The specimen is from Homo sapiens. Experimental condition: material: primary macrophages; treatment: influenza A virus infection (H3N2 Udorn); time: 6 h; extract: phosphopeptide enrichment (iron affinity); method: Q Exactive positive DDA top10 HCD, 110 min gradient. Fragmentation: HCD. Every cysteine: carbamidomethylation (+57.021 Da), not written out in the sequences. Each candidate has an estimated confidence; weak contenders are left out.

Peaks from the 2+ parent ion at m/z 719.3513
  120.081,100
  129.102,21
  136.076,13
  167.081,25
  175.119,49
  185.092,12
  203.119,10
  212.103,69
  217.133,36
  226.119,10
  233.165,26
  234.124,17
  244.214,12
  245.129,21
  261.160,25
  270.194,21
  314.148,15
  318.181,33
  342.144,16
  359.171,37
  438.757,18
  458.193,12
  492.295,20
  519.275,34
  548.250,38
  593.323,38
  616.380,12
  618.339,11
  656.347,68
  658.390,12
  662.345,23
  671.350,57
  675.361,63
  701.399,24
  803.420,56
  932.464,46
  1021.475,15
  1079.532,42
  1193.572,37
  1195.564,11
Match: FPNFEQGVACLR
Probability correct: 99%
Close rivals: none in contention
PTMs: only the fixed ones | Formula: C64H96N18O18S | Theoretical neutral mass: 1436.6871 Da | Error: +0.7 ppm | Share of listed intensity explained: 53% | Bonds covered: 8 of 11
Identified fragments: {"120.081": "F immonium", "175.119": "y1", "212.103": "PN internal", "217.133": "a2", "245.129": "b2", "270.194": "y2-H2O", "342.144": "b3-NH3", "359.171": "b3", "519.275": "y4", "618.339": "y5", "675.361": "y6", "803.420": "y7", "932.464": "y8", "1079.532": "y9", "1193.572": "y10"}